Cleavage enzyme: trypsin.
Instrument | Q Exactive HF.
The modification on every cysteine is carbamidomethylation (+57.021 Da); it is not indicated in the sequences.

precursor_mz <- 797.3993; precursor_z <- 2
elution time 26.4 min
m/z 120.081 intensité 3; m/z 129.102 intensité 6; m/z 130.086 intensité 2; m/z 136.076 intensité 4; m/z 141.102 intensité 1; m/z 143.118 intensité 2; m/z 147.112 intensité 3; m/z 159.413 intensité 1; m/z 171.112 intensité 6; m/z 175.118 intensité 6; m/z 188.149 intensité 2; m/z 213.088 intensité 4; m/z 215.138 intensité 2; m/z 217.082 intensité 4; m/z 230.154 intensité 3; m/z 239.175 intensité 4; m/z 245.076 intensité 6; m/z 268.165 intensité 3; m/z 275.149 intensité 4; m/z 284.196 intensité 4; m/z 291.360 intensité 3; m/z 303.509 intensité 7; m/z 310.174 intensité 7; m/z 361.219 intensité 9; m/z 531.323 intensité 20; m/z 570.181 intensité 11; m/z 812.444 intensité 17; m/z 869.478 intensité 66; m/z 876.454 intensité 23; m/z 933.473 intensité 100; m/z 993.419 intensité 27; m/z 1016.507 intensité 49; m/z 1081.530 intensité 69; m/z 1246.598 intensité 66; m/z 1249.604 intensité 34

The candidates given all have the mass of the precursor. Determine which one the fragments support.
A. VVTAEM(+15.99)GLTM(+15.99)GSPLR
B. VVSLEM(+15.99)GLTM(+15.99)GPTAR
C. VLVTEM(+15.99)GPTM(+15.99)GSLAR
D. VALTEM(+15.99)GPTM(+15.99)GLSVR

The answer is D. In terms of matched b and y ions, the counts are 1 for A, 1 for B, 1 for C and 7 for D.

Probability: 99%
Explained peaks:
143.118 → a2
171.112 → b2
175.118 → y1
284.196 → b3
361.219 → y3
531.323 → y5
869.478 → y9-CH4SO
876.454 → y8
933.473 → y9
1246.598 → y12-CH4SO